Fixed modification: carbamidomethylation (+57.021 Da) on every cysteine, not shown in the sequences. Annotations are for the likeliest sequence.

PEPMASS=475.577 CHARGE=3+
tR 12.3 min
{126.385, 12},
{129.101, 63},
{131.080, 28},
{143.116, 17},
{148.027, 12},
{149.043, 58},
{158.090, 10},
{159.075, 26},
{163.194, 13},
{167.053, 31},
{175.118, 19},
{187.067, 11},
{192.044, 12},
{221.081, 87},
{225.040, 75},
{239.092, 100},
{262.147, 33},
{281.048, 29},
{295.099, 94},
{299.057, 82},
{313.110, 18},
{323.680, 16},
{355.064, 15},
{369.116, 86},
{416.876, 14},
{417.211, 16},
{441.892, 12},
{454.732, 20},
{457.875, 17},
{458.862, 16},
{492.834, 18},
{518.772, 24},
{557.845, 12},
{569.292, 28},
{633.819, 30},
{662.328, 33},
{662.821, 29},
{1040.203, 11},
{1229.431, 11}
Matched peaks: 131.080 -> a2, 158.090 -> y1-NH3, 159.075 -> b2, 175.118 -> y1, 262.147 -> y2, 323.680 -> y5(2+), 454.732 -> y7(2+), 518.772 -> y8(2+), 569.292 -> y9(2+), 633.819 -> y10(2+), 662.328 -> y11(2+)
Shortlist:
1) TGETKFDRVESR (prob. 99%)
Modifications: none
Monoisotopic mass: 1423.7056 Da
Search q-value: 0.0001
Neutral mass: 1423.709 Da

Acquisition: Derived from Arabidopsis thaliana. Peptides were generated by digestion with trypsin. Which instrument and fragmentation? Orbitrap Exploris 480 and HCD.